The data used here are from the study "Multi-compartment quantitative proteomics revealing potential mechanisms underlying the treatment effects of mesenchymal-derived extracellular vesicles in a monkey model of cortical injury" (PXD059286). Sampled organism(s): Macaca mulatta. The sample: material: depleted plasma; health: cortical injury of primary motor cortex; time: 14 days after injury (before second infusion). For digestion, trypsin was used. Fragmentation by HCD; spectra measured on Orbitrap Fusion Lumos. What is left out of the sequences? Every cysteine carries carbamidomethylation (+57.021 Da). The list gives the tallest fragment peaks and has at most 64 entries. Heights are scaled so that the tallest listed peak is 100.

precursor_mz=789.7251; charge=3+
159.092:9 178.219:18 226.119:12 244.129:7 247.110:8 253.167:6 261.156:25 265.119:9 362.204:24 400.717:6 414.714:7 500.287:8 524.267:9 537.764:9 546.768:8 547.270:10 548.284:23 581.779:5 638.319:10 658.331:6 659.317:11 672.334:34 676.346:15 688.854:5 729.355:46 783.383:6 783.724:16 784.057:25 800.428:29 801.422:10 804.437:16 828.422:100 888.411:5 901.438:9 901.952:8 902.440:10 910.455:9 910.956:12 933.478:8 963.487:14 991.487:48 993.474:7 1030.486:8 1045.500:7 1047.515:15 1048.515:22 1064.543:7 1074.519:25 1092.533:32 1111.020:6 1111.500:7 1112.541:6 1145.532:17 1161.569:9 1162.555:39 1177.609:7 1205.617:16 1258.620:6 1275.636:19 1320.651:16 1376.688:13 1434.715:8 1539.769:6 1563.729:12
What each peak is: 261.156 y2 +NK, 362.204 y3 +T, 548.284 y4 +W, 676.346 y5 +Q, 804.437 y6 +K, 933.478 y7 +E, 1047.515 y8 +N, 524.267 y8++, 1162.555 y9 +N(+0.98), 581.779 y9++, 1275.636 y10 +L, 638.319 y10++, 1376.688 y11 +T, 688.854 y11++, 1539.769 y12 +Y, 500.287 b4, 672.334 b6 +GD, 729.355 b7 +G, 828.422 b8 +V, 414.714 b8++, 991.487 b9 +Y, 1092.533 b10 +T, 546.768 b10++, 1205.617 b11 +L, 1320.651 b12 +N(+0.98), 1563.729 b14 +NE, 910.455 b16++ +KQ, 1111.020 b19++ +WTN, 244.129 y2-NH3, 658.331 y5-H2O, 659.317 y5-NH3, 1030.486 y8-NH3, 1145.532 y9-NH3, 1258.620 y10-NH3, 253.167 b2-NH3, 1074.519 b10-H2O, 537.764 b10-H2O++, 901.438 b16-H2O++, 1045.500 b18-NH3++, 800.428 a8, 963.487 a9, 1064.543 a10, 783.724 p-H2O+++, 784.057 p-NH3+++, 247.110 int. YT-H2O, 265.119 int. YT, 159.092 imm(W), 547.270 b10++ M+1, 910.956 b16++ M+1
Proposed sequence: LRTEGDGVYTLN(+0.98)NEKQWTNK
Assignment confidence: 95%
Runners-up: -
Precursor mass error: +1.4 ppm
Explained intensity: 85%
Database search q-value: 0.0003
Observed mass: 2366.153 Da
Order not fixed by the main ion series: L1-E4, G5-D6